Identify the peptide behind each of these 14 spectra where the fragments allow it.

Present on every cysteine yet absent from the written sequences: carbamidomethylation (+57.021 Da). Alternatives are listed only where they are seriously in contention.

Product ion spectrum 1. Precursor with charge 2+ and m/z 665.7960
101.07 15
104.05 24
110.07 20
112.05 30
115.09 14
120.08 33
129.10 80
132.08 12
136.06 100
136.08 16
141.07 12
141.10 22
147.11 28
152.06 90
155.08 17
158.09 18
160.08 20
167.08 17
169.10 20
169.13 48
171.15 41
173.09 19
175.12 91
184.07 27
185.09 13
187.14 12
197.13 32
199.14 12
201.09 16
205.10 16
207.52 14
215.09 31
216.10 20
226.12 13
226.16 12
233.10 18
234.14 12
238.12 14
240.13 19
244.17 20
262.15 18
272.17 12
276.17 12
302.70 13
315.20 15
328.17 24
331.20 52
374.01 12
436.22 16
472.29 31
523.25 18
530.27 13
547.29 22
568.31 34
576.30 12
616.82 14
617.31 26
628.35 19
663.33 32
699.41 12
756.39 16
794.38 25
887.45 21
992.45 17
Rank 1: MTIMQSS(+79.97)PVTR 60% or MTIMQS(+79.97)SPVTR 40%
Too few site-determining ions to place the modification firmly.
Ion assignments for the first candidate:
101.07 15 "imm Q"
104.05 24 "imm M"
110.07 20 "unknown"
112.05 30 "unknown"
115.09 14 "unknown"
120.08 33 "unknown"
129.10 80 "unknown"
132.08 12 "unknown"
136.06 100 "unknown"
136.08 16 "unknown"
141.07 12 "unknown"
141.10 22 "unknown"
147.11 28 "unknown"
152.06 90 "unknown"
155.08 17 "unknown"
158.09 18 "y1-NH3"
160.08 20 "unknown"
167.08 17 "unknown"
169.10 20 "unknown"
169.13 48 "unknown"
171.15 41 "unknown"
173.09 19 "unknown"
175.12 91 "y1"
184.07 27 "unknown"
185.09 13 "unknown"
187.14 12 "unknown"
197.13 32 "unknown"
199.14 12 "unknown"
201.09 16 "unknown"
205.10 16 "a2"
207.52 14 "unknown"
215.09 31 "b2-H2O"
216.10 20 "unknown"
226.12 13 "unknown"
226.16 12 "unknown"
233.10 18 "b2"
234.14 12 "unknown"
238.12 14 "unknown"
240.13 19 "unknown"
244.17 20 "unknown"
262.15 18 "unknown"
272.17 12 "unknown"
276.17 12 "y2"
302.70 13 "unknown"
315.20 15 "unknown"
328.17 24 "b3-H2O"
331.20 52 "unknown"
374.01 12 "unknown"
436.22 16 "unknown"
472.29 31 "y4"
523.25 18 "unknown"
530.27 13 "unknown"
547.29 22 "unknown"
568.31 34 "unknown"
576.30 12 "unknown"
616.82 14 "precursor-H3PO4^2"
617.31 26 "unknown"
628.35 19 "y6-H3PO4"
663.33 32 "unknown"
699.41 12 "unknown"
756.39 16 "y7-H3PO4"
794.38 25 "unknown"
887.45 21 "y8-H3PO4"
992.45 17 "unknown"

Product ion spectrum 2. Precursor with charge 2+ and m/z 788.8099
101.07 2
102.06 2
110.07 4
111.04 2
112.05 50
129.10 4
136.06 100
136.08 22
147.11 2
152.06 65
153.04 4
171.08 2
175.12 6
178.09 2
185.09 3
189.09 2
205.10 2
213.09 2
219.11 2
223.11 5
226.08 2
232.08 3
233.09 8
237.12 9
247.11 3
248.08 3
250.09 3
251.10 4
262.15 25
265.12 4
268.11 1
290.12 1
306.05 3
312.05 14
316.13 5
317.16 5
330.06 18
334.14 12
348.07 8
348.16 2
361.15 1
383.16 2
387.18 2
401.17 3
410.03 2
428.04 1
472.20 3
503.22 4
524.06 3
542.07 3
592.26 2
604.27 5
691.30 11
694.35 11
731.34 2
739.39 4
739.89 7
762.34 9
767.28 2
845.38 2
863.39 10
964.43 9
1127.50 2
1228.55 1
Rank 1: YSTYTTASTGS(+79.97)DSR 80% or YSTYTTAST(+79.97)GSDSR 15% or YSTYTTAS(+79.97)TGSDSR 5%
Too few site-determining ions to place the modification firmly.
Ion assignments for the first candidate:
101.07 2 "unknown"
102.06 2 "unknown"
110.07 4 "unknown"
111.04 2 "unknown"
112.05 50 "unknown"
129.10 4 "unknown"
136.06 100 "unknown"
136.08 22 "imm Y"
147.11 2 "unknown"
152.06 65 "unknown"
153.04 4 "unknown"
171.08 2 "unknown"
175.12 6 "y1"
178.09 2 "unknown"
185.09 3 "unknown"
189.09 2 "unknown"
205.10 2 "unknown"
213.09 2 "unknown"
219.11 2 "unknown"
223.11 5 "a2"
226.08 2 "unknown"
232.08 3 "unknown"
233.09 8 "b2-H2O"
237.12 9 "unknown"
247.11 3 "unknown"
248.08 3 "unknown"
250.09 3 "unknown"
251.10 4 "b2"
262.15 25 "y2"
265.12 4 "unknown"
268.11 1 "unknown"
290.12 1 "unknown"
306.05 3 "unknown"
312.05 14 "unknown"
316.13 5 "unknown"
317.16 5 "unknown"
330.06 18 "unknown"
334.14 12 "b3-H2O"
348.07 8 "unknown"
348.16 2 "unknown"
361.15 1 "unknown"
383.16 2 "unknown"
387.18 2 "unknown"
401.17 3 "unknown"
410.03 2 "unknown"
428.04 1 "unknown"
472.20 3 "unknown"
503.22 4 "y5-H3PO4"
524.06 3 "unknown"
542.07 3 "unknown"
592.26 2 "unknown"
604.27 5 "y6-H3PO4"
691.30 11 "y7-H3PO4"
694.35 11 "unknown"
731.34 2 "unknown"
739.39 4 "unknown"
739.89 7 "unknown"
762.34 9 "y8-H3PO4"
767.28 2 "unknown"
845.38 2 "unknown"
863.39 10 "y9-H3PO4"
964.43 9 "y10-H3PO4"
1127.50 2 "y11-H3PO4"
1228.55 1 "y12-H3PO4"

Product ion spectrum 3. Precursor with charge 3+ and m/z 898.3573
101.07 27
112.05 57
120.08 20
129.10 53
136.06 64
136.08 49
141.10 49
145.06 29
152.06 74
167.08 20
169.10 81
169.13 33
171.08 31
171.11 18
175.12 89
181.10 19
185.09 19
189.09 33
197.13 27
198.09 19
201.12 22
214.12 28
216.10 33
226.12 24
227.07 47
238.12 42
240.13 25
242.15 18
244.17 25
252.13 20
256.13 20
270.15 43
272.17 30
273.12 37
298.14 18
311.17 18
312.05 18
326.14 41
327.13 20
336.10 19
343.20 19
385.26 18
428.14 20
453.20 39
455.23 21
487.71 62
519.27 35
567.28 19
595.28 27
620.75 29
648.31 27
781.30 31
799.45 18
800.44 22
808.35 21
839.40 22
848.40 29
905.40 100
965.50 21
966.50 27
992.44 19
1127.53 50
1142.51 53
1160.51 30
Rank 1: not identified

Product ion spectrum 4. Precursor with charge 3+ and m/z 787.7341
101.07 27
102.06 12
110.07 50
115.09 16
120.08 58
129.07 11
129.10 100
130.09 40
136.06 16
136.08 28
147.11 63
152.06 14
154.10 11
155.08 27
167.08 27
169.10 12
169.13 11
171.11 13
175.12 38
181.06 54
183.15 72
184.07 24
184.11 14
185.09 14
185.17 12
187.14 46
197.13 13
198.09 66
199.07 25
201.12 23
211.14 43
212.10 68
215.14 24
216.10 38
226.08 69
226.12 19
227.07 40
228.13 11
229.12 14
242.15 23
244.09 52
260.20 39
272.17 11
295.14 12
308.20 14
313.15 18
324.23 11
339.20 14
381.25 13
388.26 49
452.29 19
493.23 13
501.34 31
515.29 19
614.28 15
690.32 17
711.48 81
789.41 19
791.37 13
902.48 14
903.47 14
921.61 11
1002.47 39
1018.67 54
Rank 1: not identified

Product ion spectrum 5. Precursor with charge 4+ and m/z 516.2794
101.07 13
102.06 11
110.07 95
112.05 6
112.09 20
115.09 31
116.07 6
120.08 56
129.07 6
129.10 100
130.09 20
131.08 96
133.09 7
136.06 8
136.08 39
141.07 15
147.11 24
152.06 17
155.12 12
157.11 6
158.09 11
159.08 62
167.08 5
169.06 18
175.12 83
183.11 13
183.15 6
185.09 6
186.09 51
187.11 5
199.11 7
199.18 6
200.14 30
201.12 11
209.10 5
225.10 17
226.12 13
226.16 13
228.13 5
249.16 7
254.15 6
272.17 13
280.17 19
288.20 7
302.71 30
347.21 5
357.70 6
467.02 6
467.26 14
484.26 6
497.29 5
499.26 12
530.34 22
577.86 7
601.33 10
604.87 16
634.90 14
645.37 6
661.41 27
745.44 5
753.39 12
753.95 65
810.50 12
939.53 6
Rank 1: unassigned

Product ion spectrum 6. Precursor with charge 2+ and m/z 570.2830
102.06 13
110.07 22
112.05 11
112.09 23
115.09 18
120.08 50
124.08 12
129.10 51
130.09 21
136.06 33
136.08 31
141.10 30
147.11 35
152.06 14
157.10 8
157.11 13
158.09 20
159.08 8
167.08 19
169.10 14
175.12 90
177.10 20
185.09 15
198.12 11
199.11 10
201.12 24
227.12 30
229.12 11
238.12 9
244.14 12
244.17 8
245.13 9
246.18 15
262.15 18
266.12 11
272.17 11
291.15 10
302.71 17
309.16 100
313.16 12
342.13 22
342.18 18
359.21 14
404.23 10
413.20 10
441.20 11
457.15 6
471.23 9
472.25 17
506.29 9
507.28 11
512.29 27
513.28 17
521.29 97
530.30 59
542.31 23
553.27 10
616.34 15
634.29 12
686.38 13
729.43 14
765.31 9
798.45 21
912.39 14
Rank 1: SRS(+79.97)LGSLPSR 99%
Mass error: +1.6 ppm
Bond coverage: 6 of 9
Ion assignments:
102.06 13 "unknown"
110.07 22 "unknown"
112.05 11 "unknown"
112.09 23 "imm R-NH3"
115.09 18 "unknown"
120.08 50 "unknown"
124.08 12 "unknown"
129.10 51 "unknown"
130.09 21 "unknown"
136.06 33 "unknown"
136.08 31 "unknown"
141.10 30 "unknown"
147.11 35 "unknown"
152.06 14 "unknown"
157.10 8 "unknown"
157.11 13 "y1-H2O"
158.09 20 "y1-NH3"
159.08 8 "unknown"
167.08 19 "unknown"
169.10 14 "unknown"
175.12 90 "y1"
177.10 20 "unknown"
185.09 15 "unknown"
198.12 11 "unknown"
199.11 10 "unknown"
201.12 24 "unknown"
227.12 30 "b2-NH3"
229.12 11 "unknown"
238.12 9 "unknown"
244.14 12 "b2"
244.17 8 "unknown"
245.13 9 "y2-NH3"
246.18 15 "unknown"
262.15 18 "y2"
266.12 11 "unknown"
272.17 11 "unknown"
291.15 10 "unknown"
302.71 17 "unknown"
309.16 100 "unknown"
313.16 12 "b3-H3PO4"
342.13 22 "unknown"
342.18 18 "y3-NH3"
359.21 14 "y3"
404.23 10 "unknown"
413.20 10 "unknown"
441.20 11 "unknown"
457.15 6 "unknown"
471.23 9 "unknown"
472.25 17 "unknown"
506.29 9 "unknown"
507.28 11 "unknown"
512.29 27 "unknown"
513.28 17 "unknown"
521.29 97 "precursor-H3PO4^2"
530.30 59 "unknown"
542.31 23 "unknown"
553.27 10 "unknown"
616.34 15 "y6"
634.29 12 "unknown"
686.38 13 "unknown"
729.43 14 "y7"
765.31 9 "unknown"
798.45 21 "y8-H3PO4"
912.39 14 "unknown"

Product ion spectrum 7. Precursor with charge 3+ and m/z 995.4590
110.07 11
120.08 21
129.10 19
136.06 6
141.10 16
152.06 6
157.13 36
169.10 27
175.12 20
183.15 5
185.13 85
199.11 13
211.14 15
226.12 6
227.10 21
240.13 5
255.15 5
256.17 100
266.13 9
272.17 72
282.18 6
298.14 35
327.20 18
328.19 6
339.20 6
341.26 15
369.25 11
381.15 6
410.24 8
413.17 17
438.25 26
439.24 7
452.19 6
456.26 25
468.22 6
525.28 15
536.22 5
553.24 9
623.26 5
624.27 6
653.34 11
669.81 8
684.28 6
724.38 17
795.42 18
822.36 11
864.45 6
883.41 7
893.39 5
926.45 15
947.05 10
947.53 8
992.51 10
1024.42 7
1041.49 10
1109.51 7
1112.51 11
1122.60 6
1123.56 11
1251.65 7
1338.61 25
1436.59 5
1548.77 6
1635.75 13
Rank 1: LAALATADHQMKPAEPEADMAAQSPS(+79.97)PR 70% or LAALATADHQMKPAEPEADMAAQS(+79.97)PSPR 25%
Too few site-determining ions to place the modification firmly.
Ion assignments for the first candidate:
110.07 11 "imm H"
120.08 21 "unknown"
129.10 19 "unknown"
136.06 6 "unknown"
141.10 16 "int. PA-CO"
152.06 6 "unknown"
157.13 36 "a2"
169.10 27 "int. PA"
175.12 20 "y1"
183.15 5 "unknown"
185.13 85 "b2"
199.11 13 "int. EP-CO"
211.14 15 "unknown"
226.12 6 "unknown"
227.10 21 "int. EP"
240.13 5 "unknown"
255.15 5 "y2-NH3"
256.17 100 "b3"
266.13 9 "int. HQ"
272.17 72 "y2"
282.18 6 "unknown"
298.14 35 "int. PAE"
327.20 18 "int. AALA"
328.19 6 "unknown"
339.20 6 "unknown"
341.26 15 "a4"
369.25 11 "b4"
381.15 6 "int. DHQ"
410.24 8 "unknown"
413.17 17 "int. PEAD"
438.25 26 "y4-H3PO4"
439.24 7 "y4-H3PO4 iso1"
452.19 6 "int. ADHQ"
456.26 25 "unknown"
468.22 6 "unknown"
525.28 15 "y5-H3PO4"
536.22 5 "y4"
553.24 9 "unknown"
623.26 5 "y5"
624.27 6 "unknown"
653.34 11 "y6-H3PO4"
669.81 8 "y13-H3PO4^2"
684.28 6 "unknown"
724.38 17 "y7-H3PO4"
795.42 18 "y8-H3PO4"
822.36 11 "y7"
864.45 6 "b9"
883.41 7 "unknown"
893.39 5 "y8"
926.45 15 "y9-H3PO4"
947.05 10 "unknown"
947.53 8 "unknown"
992.51 10 "b10"
1024.42 7 "y9"
1041.49 10 "y10-H3PO4"
1109.51 7 "unknown"
1112.51 11 "y11-H3PO4"
1122.60 6 "unknown"
1123.56 11 "b11"
1251.65 7 "b12"
1338.61 25 "y13-H3PO4"
1436.59 5 "y13"
1548.77 6 "b15"
1635.75 13 "y16-H3PO4"

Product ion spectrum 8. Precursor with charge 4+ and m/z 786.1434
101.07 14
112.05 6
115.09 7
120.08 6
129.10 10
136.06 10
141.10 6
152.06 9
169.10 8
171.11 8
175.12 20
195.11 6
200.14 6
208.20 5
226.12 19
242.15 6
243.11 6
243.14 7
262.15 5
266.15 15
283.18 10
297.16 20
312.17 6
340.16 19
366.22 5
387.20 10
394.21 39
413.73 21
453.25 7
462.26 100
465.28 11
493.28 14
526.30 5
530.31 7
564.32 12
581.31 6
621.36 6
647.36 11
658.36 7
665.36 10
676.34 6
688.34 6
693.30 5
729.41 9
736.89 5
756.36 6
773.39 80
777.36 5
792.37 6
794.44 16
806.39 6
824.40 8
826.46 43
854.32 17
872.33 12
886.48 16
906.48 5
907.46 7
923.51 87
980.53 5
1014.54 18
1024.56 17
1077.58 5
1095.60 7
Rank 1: no reliable match

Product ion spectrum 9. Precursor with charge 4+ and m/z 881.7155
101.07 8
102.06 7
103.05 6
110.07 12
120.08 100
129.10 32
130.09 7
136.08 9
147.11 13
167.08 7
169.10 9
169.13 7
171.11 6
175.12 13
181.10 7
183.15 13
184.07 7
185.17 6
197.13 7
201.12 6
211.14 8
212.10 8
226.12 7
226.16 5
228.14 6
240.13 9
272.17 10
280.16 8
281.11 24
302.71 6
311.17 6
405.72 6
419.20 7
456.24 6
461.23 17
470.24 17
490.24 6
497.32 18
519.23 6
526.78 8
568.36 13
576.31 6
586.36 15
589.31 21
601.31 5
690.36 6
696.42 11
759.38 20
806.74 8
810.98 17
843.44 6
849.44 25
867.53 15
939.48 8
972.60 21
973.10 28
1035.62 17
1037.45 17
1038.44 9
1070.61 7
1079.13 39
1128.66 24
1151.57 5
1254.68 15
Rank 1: not identified

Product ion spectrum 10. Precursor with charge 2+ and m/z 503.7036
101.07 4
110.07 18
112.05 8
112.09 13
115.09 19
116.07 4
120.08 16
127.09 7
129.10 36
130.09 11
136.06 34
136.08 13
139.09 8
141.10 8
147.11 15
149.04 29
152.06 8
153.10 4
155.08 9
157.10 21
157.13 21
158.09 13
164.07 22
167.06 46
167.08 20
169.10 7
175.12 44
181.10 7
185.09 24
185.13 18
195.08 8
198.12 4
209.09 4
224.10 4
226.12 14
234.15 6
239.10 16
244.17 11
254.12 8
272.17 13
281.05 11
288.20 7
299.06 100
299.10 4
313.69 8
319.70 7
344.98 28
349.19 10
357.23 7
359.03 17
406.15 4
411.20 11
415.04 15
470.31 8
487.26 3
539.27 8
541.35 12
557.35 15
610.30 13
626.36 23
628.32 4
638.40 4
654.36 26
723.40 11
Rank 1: no reliable match

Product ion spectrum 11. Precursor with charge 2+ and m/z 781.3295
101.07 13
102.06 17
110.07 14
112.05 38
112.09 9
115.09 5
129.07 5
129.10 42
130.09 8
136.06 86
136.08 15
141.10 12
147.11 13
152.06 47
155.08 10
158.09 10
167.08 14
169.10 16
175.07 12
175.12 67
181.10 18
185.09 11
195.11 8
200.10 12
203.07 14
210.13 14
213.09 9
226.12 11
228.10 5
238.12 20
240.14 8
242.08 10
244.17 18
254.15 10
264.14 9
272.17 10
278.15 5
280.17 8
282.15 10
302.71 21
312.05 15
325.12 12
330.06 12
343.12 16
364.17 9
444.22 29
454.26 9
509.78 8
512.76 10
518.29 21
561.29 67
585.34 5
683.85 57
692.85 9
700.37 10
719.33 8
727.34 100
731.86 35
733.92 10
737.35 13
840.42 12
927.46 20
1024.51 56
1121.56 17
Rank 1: DSGT(+79.97)PPSLPGEGPDR 95%
Mass error: -0.8 ppm
Bond coverage: 8 of 14
Ion assignments:
101.07 13 "unknown"
102.06 17 "imm E"
110.07 14 "unknown"
112.05 38 "unknown"
112.09 9 "imm R-NH3"
115.09 5 "unknown"
129.07 5 "unknown"
129.10 42 "unknown"
130.09 8 "unknown"
136.06 86 "unknown"
136.08 15 "unknown"
141.10 12 "unknown"
147.11 13 "unknown"
152.06 47 "unknown"
155.08 10 "unknown"
158.09 10 "y1-NH3"
167.08 14 "unknown"
169.10 16 "unknown"
175.07 12 "a2"
175.12 67 "y1"
181.10 18 "unknown"
185.09 11 "unknown"
195.11 8 "unknown"
200.10 12 "unknown"
203.07 14 "b2"
210.13 14 "unknown"
213.09 9 "unknown"
226.12 11 "unknown"
228.10 5 "unknown"
238.12 20 "unknown"
240.14 8 "unknown"
242.08 10 "b3-H2O"
244.17 18 "unknown"
254.15 10 "unknown"
264.14 9 "int. PPS-H2O"
272.17 10 "unknown"
278.15 5 "unknown"
280.17 8 "unknown"
282.15 10 "int. PPS"
302.71 21 "unknown"
312.05 15 "unknown"
325.12 12 "unknown"
330.06 12 "unknown"
343.12 16 "b4-H3PO4"
364.17 9 "y7^2"
444.22 29 "y4"
454.26 9 "unknown"
509.78 8 "unknown"
512.76 10 "y10^2"
518.29 21 "unknown"
561.29 67 "y11^2"
585.34 5 "unknown"
683.85 57 "unknown"
692.85 9 "unknown"
700.37 10 "unknown"
719.33 8 "unknown"
727.34 100 "y7"
731.86 35 "unknown"
733.92 10 "unknown"
737.35 13 "b8-H3PO4"
840.42 12 "y8"
927.46 20 "y9"
1024.51 56 "y10"
1121.56 17 "y11"

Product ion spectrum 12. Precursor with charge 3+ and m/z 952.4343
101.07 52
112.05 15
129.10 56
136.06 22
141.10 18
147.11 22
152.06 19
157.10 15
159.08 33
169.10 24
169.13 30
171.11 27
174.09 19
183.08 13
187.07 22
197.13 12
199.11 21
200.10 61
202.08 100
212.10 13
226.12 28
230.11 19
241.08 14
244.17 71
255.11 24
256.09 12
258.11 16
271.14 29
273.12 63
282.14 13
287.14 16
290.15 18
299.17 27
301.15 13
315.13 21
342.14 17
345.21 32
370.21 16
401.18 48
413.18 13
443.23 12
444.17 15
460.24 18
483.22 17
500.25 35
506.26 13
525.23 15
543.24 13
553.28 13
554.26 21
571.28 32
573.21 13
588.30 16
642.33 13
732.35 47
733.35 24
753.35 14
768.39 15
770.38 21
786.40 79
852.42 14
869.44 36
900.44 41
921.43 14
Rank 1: unknown

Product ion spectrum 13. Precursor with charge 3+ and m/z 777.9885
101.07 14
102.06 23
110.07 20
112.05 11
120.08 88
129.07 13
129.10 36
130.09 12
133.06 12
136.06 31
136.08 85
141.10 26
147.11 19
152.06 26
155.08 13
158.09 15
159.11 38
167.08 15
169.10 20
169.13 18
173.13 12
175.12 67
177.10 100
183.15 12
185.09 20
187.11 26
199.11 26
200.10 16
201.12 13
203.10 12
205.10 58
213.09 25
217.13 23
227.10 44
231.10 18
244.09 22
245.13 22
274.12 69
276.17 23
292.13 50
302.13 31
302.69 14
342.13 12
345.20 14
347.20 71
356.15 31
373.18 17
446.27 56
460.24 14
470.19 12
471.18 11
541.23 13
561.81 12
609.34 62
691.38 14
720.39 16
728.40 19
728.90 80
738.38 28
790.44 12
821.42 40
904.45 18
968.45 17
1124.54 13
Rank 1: GFSVDPEENAGYM(+15.99)T(+79.97)EYVATR 99%
Mass error: +1.5 ppm
Bond coverage: 8 of 19
Ion assignments:
101.07 14 "int. AG-CO"
102.06 23 "imm E"
110.07 20 "unknown"
112.05 11 "unknown"
120.08 88 "imm F"
129.07 13 "int. AG"
129.10 36 "unknown"
130.09 12 "unknown"
133.06 12 "unknown"
136.06 31 "unknown"
136.08 85 "imm Y"
141.10 26 "unknown"
147.11 19 "unknown"
152.06 26 "unknown"
155.08 13 "unknown"
158.09 15 "y1-NH3"
159.11 38 "int. SV-CO"
167.08 15 "unknown"
169.10 20 "int. SV-H2O"
169.13 18 "unknown"
173.13 12 "unknown"
175.12 67 "y1"
177.10 100 "a2"
183.15 12 "unknown"
185.09 20 "int. DP-CO"
187.11 26 "int. SV"
199.11 26 "int. PE-CO"
200.10 16 "unknown"
201.12 13 "unknown"
203.10 12 "unknown"
205.10 58 "b2"
213.09 25 "int. DP"
217.13 23 "unknown"
227.10 44 "int. PE"
231.10 18 "unknown"
244.09 22 "int. EN"
245.13 22 "unknown"
274.12 69 "b3-H2O"
276.17 23 "y2"
292.13 50 "b3"
302.13 31 "int. SVD"
302.69 14 "unknown"
342.13 12 "int. DPE"
345.20 14 "unknown"
347.20 71 "y3"
356.15 31 "int. PEE"
373.18 17 "b4-H2O"
446.27 56 "y4"
460.24 14 "unknown"
470.19 12 "int. PEEN"
471.18 11 "int. DPEE"
541.23 13 "int. PEENA"
561.81 12 "unknown"
609.34 62 "y5"
691.38 14 "unknown"
720.39 16 "unknown"
728.40 19 "unknown"
728.90 80 "unknown"
738.38 28 "y6"
790.44 12 "unknown"
821.42 40 "y7-H3PO4"
904.45 18 "unknown"
968.45 17 "y8-H3PO4"
1124.54 13 "unknown"

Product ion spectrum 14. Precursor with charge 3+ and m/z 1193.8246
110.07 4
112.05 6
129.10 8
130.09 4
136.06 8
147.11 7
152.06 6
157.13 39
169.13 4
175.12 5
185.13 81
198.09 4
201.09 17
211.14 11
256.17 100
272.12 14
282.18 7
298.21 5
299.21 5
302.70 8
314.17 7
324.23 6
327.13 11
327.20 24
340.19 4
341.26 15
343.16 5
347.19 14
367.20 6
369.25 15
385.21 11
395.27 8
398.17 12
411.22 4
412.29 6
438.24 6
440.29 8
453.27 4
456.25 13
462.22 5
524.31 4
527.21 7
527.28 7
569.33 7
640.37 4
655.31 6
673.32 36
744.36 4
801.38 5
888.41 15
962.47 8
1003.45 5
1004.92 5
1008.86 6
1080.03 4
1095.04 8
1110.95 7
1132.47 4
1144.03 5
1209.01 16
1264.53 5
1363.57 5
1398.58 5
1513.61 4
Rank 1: ALALAEAES(+79.97)QPVT(+79.97)ESEAAHDEHEDSGAPNDAEK selected as M+1 70% or ALALAEAES(+79.97)QPVTES(+79.97)EAAHDEHEDSGAPNDAEK selected as M+1 25%
Too few site-determining ions to place the modification firmly.
Ion assignments for the first candidate:
110.07 4 "imm H"
112.05 6 "unknown"
129.10 8 "y1-H2O"
130.09 4 "y1-NH3"
136.06 8 "unknown"
147.11 7 "y1"
152.06 6 "unknown"
157.13 39 "a2"
169.13 4 "unknown"
175.12 5 "unknown"
185.13 81 "b2"
198.09 4 "unknown"
201.09 17 "int. AE"
211.14 11 "unknown"
256.17 100 "b3"
272.12 14 "int. AEA"
282.18 7 "unknown"
298.21 5 "int. LAL"
299.21 5 "unknown"
302.70 8 "unknown"
314.17 7 "int. LAE"
324.23 6 "unknown"
327.13 11 "int. PND"
327.20 24 "unknown"
340.19 4 "unknown"
341.26 15 "a4"
343.16 5 "unknown"
347.19 14 "y3"
367.20 6 "unknown"
369.25 15 "b4"
385.21 11 "int. ALAE"
395.27 8 "unknown"
398.17 12 "int. APND"
411.22 4 "unknown"
412.29 6 "a5"
438.24 6 "unknown"
440.29 8 "b5"
453.27 4 "unknown"
456.25 13 "unknown"
462.22 5 "y4"
524.31 4 "unknown"
527.21 7 "int. PNDAE"
527.28 7 "unknown"
569.33 7 "b6"
640.37 4 "b7"
655.31 6 "y6-H2O"
673.32 36 "y6"
744.36 4 "y7"
801.38 5 "y8"
888.41 15 "y9"
962.47 8 "unknown"
1003.45 5 "unknown"
1004.92 5 "y19^2"
1008.86 6 "unknown"
1080.03 4 "unknown"
1095.04 8 "unknown"
1110.95 7 "y21-H3PO4^2"
1132.47 4 "y11"
1144.03 5 "unknown"
1209.01 16 "y23-H3PO4^2"
1264.53 5 "unknown"
1363.57 5 "unknown"
1398.58 5 "y13"
1513.61 4 "y14"

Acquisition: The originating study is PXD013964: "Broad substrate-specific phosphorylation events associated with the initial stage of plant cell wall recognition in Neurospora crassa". The sample is from Neurospora crassa. The study asks how Neurospora crassa changes protein phosphorylation in the first minutes after sensing plant cell wall-related sugars. Sucrose-grown wild-type mycelium was starved briefly, then shifted for 2 min to D-galacturonic acid plus L-rhamnose, D-glucose, D-xylose, cellobiose or glucomannodextrins, or kept for 1 h without carbon, with 4 biological replicates. Global proteome and IMAC-enriched phosphoproteome were measured label-free. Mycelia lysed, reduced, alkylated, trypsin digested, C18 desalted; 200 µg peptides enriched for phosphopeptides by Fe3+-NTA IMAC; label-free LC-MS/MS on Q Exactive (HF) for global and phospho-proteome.